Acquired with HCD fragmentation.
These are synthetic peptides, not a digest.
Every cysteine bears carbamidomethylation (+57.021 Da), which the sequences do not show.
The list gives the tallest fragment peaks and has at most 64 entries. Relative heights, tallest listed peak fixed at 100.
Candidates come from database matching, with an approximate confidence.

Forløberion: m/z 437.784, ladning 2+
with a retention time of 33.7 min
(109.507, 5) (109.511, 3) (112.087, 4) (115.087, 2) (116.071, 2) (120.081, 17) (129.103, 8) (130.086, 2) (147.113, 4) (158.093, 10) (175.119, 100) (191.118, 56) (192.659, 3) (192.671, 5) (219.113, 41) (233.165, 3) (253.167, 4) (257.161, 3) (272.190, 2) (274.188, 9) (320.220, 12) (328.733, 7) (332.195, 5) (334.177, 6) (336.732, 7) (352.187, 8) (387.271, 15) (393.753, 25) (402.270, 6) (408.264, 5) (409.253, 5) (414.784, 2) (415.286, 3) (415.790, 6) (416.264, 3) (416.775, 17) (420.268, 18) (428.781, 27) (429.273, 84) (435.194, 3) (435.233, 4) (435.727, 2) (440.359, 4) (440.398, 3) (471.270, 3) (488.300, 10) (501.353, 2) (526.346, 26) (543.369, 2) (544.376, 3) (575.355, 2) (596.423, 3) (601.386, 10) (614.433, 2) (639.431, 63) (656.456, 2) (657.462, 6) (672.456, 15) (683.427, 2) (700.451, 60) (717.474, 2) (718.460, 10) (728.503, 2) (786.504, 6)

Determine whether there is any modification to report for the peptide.
None.

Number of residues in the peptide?
7 residues.

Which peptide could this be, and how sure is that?
AFLRLVR (prob. 0.99)

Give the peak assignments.
175.12 [y1], 429.27 [precursor-NH3(2+)], 639.43 [y5-NH3], 700.45 [b6], 191.12 [a2], 219.11 [b2], 428.78 [precursor-H2O(2+)], 526.35 [y4-NH3], 393.75 [y6-NH3(2+)], 120.08 [immonium F], 672.46 [a6], 387.27 [y3], 320.22 [y5-NH3(2+)], 158.09 [y1-NH3], 601.39 [b5], 488.30 [b4], 274.19 [y2], 328.73 [y5(2+)], 786.50 [y6-NH3], 402.27 [y6(2+)], 332.20 [b3], 112.09 [immonium R-NH3], 257.16 [y2-NH3], 471.27 [b4-NH3], 656.46 [y5], 683.43 [b6-NH3], 272.19 [y4(2+)], 543.37 [y4]

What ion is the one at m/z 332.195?
mz=332.195; ion=b3; description=the first 3 residues (AFL), charge 1+